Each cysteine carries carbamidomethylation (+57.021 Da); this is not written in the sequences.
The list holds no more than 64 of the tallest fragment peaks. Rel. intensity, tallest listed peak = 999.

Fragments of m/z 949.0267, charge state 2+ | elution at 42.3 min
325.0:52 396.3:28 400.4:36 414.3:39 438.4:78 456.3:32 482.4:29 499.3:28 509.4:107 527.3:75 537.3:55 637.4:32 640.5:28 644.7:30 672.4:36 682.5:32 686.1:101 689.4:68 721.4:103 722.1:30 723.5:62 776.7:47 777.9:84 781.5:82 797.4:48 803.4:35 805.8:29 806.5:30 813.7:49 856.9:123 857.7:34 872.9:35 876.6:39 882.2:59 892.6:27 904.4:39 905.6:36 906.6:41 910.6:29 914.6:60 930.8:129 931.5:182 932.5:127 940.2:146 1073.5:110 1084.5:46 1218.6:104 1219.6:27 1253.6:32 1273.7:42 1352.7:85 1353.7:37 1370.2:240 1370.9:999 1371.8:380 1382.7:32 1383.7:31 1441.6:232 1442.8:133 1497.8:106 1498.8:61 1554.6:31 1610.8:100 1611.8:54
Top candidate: LASALAPSIYEHEDIK[+6.0201]K[+6.0201] (confidence 99%)
Modifications: a heavy SILAC label on K16 and a heavy SILAC label on K17
Monoisotopic mass: 1896.0395 Da
Precursor mass error: -0.4 ppm
Intensity explained: 66%
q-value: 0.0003
Neutral mass: 1896.039 Da
Identified fragments:
325.0 52 b4-H2O
396.3 28 ?
400.4 36 y3
414.3 39 ?
438.4 78 b5-H2O
456.3 32 b5
482.4 29 ?
499.3 28 a6
509.4 107 b6-H2O
527.3 75 b6
537.3 55 y8^2
637.4 32 y10^2
640.5 28 ?
644.7 30 ?
672.4 36 ?
682.5 32 ?
686.1 101 y11^2
689.4 68 ?
721.4 103 y12^2
722.1 30 ?
723.5 62 ?
776.7 47 ?
777.9 84 y13^2
781.5 82 y6
797.4 48 ?
803.4 35 ?
805.8 29 ?
806.5 30 b9-H2O
813.7 49 ?
856.9 123 y15^2
857.7 34 ?
872.9 35 ?
876.6 39 ?
882.2 59 ?
892.6 27 ?
904.4 39 ?
905.6 36 ?
906.6 41 ?
910.6 29 y7
914.6 60 ?
930.8 129 ?
931.5 182 ?
932.5 127 ?
940.2 146 prec-H2O^2
1073.5 110 y8
1084.5 46 ?
1218.6 104 ?
1219.6 27 ?
1253.6 32 b12
1273.7 42 y10
1352.7 85 y11-H2O
1353.7 37 ?
1370.2 240 ?
1370.9 999 y11
1371.8 380 y11 M+1
1382.7 32 b13
1383.7 31 b13 M+1
1441.6 232 y12
1442.8 133 y12 M+1
1497.8 106 b14
1498.8 61 b14 M+1
1554.6 31 ?
1610.8 100 b15
1611.8 54 b15 M+1

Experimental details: Organism: Mus musculus. The proteins had been digested by trypsin. What were the spectra measured on? LTQ Orbitrap. The fragment scans are low resolution (about ±0.5 m/z).